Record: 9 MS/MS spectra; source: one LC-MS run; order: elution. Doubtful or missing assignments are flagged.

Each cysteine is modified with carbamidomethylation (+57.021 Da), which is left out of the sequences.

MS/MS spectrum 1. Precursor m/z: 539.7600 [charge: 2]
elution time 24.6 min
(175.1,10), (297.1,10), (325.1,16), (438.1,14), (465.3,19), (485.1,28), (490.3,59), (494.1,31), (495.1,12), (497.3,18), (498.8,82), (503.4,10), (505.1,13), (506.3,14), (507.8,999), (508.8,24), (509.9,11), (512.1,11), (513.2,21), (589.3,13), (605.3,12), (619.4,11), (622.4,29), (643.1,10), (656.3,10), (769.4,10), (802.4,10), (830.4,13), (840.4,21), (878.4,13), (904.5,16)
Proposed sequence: [Formyl]-RM[Oxidation]QEMIAR (0.35)
Peak assignments: 490.3: y4

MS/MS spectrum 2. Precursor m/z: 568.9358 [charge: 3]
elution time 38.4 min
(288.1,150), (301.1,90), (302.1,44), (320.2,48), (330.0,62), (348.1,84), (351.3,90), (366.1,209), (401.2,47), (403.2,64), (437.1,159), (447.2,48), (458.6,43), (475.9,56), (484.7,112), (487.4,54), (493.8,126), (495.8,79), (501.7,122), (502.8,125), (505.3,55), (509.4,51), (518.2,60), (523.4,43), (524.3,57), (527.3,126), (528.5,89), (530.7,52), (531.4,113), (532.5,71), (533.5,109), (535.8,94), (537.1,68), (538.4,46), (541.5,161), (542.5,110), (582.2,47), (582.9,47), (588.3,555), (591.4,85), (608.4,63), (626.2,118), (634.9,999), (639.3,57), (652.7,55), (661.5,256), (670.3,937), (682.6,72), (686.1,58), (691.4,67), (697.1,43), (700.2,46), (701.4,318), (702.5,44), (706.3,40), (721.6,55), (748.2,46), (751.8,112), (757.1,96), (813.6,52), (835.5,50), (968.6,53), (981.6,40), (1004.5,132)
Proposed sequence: [Formyl]-SSYASQHSQLGQDLR (0.70); or S[Formyl]SYASQHSQLGQDLR (0.10); or SS[Formyl]YASQHSQLGQDLR (0.10)
The fragments leave the site open.
Peak assignments (best match): 288.1: y2, 403.2: y3, 531.4: y4, 588.3: y5, 701.4: y6, 351.3: y6^2+, 527.3: y9^2+, 591.4: y10^2+, 634.9: y11^2+, 670.3: y12^2+, 751.8: y13^2+, 501.7: y13^3+, 366.1: b3, 437.1: b4, 524.3: b5, 1004.5: b9, 502.8: b9^2+, 661.5: y12-H2O^2+, 348.1: b3-H2O, 493.8: b9-H2O^2+, 757.1: b14-H2O^2+, 702.5: y6 iso1

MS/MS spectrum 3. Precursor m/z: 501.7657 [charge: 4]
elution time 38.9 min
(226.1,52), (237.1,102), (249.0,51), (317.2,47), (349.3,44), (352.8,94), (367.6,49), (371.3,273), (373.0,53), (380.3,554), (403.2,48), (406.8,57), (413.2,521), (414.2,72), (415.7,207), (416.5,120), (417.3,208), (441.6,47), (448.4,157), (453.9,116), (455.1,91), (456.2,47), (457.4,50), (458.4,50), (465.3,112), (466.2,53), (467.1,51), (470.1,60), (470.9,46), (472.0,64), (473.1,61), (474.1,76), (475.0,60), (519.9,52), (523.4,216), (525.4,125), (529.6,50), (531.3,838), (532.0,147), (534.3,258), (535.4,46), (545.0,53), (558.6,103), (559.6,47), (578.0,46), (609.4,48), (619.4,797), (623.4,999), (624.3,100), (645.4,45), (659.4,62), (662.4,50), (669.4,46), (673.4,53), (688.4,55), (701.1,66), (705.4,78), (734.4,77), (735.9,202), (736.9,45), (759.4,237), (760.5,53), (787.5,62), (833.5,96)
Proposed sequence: [Formyl]-RLDERPIHAEPQYPVR (0.80)
Peak assignments: 371.3: y3, 534.3: y4, 662.4: y5, 759.4: y6, 380.3: y6^2+, 531.3: y13^3+, 413.2: b3, 523.4: b8^2+, 558.6: b9^2+, 623.4: b10^2+, 448.4: b11^3+, 735.9: b12^2+, 414.2: b3 iso1, 535.4: y4 iso1, 760.5: y6 iso1

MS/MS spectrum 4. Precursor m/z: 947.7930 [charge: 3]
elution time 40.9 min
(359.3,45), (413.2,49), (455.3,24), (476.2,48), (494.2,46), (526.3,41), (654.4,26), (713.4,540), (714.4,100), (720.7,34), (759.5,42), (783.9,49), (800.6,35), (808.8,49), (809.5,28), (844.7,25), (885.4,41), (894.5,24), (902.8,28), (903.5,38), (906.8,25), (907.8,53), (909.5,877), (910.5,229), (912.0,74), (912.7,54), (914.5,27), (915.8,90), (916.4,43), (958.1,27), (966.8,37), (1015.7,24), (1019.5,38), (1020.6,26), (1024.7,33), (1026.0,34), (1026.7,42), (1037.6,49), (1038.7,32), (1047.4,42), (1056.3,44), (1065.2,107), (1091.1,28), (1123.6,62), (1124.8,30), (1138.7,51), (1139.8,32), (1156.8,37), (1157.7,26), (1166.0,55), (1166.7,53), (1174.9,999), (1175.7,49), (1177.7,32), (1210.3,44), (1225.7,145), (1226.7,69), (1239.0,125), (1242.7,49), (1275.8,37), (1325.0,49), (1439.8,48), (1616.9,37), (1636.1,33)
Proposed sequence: N[Deamidated]SYGAPAEDIKQNQVSTQPVPQEPSR (0.70); or NSYGAPAEDIKQ[Deamidated]NQVSTQPVPQEPSR (0.05)
The fragments leave the site open.
Peak assignments (best match): 359.3: y3, 713.4: y6, 909.5: y8, 455.3: y8^2+, 1037.6: y9, 1138.7: y10, 1225.7: y11, 912.0: y16^2+, 1026.0: y18^2+, 1174.9: y21^2+, 1210.3: y22^2+, 1239.0: y23^2+, 494.2: b5, 1019.5: b10, 1275.8: b12, 759.5: b14^2+, 1616.9: b15, 1015.7: b19^2+, 1065.2: b20^2+, 1177.7: b22^2+, 476.2: b5-H2O, 714.4: y6 iso1, 910.5: y8 iso1, 1038.7: y9 iso1, 1139.8: y10 iso1, 1226.7: y11 iso1

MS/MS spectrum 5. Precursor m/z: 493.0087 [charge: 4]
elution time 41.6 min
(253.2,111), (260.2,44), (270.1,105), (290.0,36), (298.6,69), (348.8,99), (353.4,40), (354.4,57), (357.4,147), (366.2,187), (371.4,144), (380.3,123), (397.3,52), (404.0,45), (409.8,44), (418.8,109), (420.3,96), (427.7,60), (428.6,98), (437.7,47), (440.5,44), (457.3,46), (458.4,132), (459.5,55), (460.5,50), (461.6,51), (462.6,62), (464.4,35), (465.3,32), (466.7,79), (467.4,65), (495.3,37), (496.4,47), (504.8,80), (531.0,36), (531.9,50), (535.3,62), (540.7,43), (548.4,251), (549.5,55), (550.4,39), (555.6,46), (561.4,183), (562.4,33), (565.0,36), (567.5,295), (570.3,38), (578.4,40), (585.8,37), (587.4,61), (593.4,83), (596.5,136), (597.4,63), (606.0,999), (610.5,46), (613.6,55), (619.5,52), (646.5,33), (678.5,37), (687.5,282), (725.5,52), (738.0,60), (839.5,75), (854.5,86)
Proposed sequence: LRPQTYDLQES[Formyl]NVHLK (0.90)
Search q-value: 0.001
Peak assignments: 260.2: y2, 397.3: y3, 496.4: y4, 610.5: y5, 725.5: y6, 854.5: y7, 548.4: y9^2+, 366.2: y9^3+, 606.0: y10^2+, 687.5: y11^2+, 567.5: y14^3+, 270.1: b2, 495.3: b4, 596.5: b5, 593.4: y5-NH3, 253.2: b2-NH3, 380.3: b6^2+ or y3-NH3, 597.4: b5 iso1

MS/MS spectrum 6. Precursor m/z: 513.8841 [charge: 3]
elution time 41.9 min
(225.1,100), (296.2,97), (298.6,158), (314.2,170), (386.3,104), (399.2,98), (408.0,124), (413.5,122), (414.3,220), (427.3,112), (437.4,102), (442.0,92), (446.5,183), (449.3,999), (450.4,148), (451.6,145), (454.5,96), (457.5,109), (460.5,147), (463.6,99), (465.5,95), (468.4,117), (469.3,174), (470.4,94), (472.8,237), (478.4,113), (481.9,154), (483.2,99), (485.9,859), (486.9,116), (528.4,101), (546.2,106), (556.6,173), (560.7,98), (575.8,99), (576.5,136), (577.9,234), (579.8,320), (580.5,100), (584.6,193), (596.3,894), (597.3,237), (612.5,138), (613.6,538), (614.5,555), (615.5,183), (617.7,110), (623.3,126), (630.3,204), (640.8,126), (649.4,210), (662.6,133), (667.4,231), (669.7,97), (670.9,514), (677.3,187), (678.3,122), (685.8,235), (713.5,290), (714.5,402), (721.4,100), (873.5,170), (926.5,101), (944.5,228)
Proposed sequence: ELEEET[Formyl]NAFNCR (0.85)
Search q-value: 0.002
Peak assignments: 449.3: y3, 596.3: y4, 667.4: y5, 630.3: b5, 873.5: b7, 437.4: b7^2+, 944.5: b8, 472.8: b8^2+, 926.5: b8-H2O, 225.1: y3^2+ or b2-H2O, 649.4: y10^2+ or y5-H2O, 450.4: y3 iso1, 597.3: y4 iso1

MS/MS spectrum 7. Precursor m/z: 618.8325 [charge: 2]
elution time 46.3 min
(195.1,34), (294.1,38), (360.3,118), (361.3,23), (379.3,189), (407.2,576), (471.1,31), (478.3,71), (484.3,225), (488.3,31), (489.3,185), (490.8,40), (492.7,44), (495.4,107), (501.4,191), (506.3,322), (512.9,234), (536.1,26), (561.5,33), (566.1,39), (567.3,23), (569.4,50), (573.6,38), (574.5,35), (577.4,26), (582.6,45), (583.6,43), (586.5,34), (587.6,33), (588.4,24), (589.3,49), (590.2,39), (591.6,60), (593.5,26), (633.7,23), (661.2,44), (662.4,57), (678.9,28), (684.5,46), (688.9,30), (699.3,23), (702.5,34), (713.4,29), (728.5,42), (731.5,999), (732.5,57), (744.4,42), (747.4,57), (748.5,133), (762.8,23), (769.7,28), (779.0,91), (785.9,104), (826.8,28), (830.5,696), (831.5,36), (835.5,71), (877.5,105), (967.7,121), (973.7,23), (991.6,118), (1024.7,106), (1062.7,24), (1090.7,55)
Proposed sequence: [Formyl]-AIGHVIEEGGVK (0.90)
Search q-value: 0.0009
Peak assignments: 360.3: y4, 489.3: y5, 731.5: y7, 830.5: y8, 967.7: y9, 484.3: y9^2+, 1024.7: y10, 512.9: y10^2+, 569.4: y11^2+, 407.2: b4, 506.3: b5, 748.5: b7, 877.5: b8, 991.6: b10, 1090.7: b11, 713.4: y7-H2O, 195.1: b2-H2O, 488.3: b5-H2O, 379.3: a4, 478.3: a5, 361.3: y4 iso1, 732.5: y7 iso1, 831.5: y8 iso1

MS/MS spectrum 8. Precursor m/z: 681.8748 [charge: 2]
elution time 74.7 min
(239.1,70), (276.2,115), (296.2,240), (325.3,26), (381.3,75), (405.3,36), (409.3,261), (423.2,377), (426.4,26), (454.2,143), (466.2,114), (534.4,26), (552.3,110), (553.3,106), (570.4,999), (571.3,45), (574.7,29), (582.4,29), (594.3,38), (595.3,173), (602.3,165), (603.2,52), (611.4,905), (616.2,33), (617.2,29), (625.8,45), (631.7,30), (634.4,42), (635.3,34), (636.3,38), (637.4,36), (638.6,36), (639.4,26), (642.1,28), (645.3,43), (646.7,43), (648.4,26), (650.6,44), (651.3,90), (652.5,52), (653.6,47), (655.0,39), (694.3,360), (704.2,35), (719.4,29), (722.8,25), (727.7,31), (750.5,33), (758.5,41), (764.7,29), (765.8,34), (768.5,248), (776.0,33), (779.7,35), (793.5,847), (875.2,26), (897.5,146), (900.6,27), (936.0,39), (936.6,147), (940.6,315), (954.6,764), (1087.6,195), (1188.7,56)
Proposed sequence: [Formyl]-LPGLGEVVFFTR (0.90)
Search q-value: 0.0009
Peak assignments: 276.2: y2, 423.2: y3, 570.4: y4, 768.5: y6, 897.5: y7, 954.6: y8, 534.4: y9^2+, 611.4: y11^2+, 239.1: b2, 296.2: b3, 409.3: b4, 466.2: b5, 595.3: b6, 694.3: b7, 793.5: b8, 940.6: b9, 1087.6: b10, 1188.7: b11, 405.3: y3-H2O, 552.3: y4-H2O, 651.3: y5-H2O, 750.5: y6-H2O, 602.3: y11-H2O^2+, 381.3: a4, 571.3: y4 iso1

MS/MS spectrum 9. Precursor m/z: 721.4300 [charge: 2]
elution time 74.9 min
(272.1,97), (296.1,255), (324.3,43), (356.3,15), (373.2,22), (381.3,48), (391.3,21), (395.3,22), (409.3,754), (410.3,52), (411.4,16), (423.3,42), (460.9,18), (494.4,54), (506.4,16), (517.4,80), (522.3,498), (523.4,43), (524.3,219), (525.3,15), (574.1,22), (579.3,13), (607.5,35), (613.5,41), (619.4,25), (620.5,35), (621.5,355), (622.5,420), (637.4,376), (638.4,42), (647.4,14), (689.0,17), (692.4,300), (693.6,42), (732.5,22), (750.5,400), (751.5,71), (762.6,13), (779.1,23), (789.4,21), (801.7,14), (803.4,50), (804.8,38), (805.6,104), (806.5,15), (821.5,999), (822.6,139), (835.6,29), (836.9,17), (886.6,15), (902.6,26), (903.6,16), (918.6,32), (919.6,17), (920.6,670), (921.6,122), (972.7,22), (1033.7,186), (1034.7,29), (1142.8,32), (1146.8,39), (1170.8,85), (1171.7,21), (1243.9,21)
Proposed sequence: [Formyl]-GLPLLVALLDHPR (0.90)
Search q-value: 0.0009
Peak assignments: 272.1: y2, 524.3: y4, 637.4: y5, 750.5: y6, 821.5: y7, 920.6: y8, 517.4: y9^2+, 1146.8: y10, 574.1: y10^2+, 1243.9: y11, 622.5: y11^2+, 296.1: b3, 522.3: b5, 621.5: b6, 692.4: b7, 805.6: b8, 918.6: b9, 1170.8: b11, 619.4: y5-H2O, 732.5: y6-H2O, 902.6: y8-H2O, 381.3: a4, 494.4: a5, 1142.8: a11, 409.3: y3 or b4, 1033.7: y9 or b10, 523.4: b5 iso1, 525.3: y4 iso1, 638.4: y5 iso1, 693.6: b7 iso1, 751.5: y6 iso1, 806.5: b8 iso1, 822.6: y7 iso1, 919.6: b9 iso1, 921.6: y8 iso1, 1171.7: b11 iso1

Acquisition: The sample originates from Rattus norvegicus. Recorded for this sample: material: brain membranes; extract: affinity purified protein complexes, in-gel tryptic digest. Digestion: trypsin. Instrument for these spectra: LTQ Orbitrap Elite. Fragments were measured at unit resolution, so match them within 0.5 m/z.